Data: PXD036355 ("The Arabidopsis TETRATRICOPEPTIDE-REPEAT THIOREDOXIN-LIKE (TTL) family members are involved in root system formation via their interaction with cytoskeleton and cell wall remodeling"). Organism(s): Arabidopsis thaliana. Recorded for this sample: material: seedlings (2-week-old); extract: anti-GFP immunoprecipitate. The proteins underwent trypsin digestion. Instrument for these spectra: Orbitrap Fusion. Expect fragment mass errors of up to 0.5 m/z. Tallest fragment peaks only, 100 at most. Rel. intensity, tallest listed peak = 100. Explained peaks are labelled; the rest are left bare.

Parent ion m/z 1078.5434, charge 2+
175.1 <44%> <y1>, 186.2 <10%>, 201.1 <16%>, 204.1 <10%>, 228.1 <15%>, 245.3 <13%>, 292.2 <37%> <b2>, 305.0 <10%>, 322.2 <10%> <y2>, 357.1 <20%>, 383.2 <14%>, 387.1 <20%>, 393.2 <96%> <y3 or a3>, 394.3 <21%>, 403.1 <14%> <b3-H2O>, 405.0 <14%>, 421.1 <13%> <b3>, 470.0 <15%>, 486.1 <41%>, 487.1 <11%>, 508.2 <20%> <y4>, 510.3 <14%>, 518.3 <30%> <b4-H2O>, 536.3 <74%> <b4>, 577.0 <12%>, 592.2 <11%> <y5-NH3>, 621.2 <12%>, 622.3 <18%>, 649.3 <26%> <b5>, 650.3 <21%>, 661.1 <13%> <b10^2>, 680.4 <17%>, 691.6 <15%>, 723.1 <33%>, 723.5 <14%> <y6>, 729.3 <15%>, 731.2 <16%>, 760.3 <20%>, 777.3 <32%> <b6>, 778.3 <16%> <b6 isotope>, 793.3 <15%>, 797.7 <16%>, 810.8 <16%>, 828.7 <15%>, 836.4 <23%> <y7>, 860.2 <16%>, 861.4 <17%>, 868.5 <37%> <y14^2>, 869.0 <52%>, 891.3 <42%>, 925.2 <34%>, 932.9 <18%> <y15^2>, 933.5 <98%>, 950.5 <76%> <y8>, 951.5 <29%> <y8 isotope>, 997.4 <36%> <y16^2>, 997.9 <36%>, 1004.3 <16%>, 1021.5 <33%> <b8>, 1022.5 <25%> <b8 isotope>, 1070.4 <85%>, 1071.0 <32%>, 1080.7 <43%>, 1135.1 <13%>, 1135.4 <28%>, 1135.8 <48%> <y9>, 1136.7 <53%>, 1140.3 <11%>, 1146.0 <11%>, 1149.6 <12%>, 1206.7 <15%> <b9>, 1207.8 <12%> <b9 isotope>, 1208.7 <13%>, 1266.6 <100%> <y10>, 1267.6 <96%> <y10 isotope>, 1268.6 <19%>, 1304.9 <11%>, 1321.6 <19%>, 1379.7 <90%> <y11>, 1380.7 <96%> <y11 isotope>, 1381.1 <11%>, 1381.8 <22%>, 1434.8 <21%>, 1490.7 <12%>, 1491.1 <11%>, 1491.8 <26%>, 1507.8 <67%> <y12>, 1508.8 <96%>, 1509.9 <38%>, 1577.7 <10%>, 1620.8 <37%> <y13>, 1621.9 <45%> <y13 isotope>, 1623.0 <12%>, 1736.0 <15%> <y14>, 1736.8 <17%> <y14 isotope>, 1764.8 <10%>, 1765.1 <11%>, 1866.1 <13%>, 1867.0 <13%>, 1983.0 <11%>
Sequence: YKEDIQLMK[Carbamidomethyl]NLNTDAFR (high, 90%)
PTMs: carbamidomethylation on K9
Formula: C94H150N26O30S
Theoretical neutral mass: 2155.0732 Da
Error: -0.4 ppm
Intensity explained: 48%
Bond coverage: 14 of 16
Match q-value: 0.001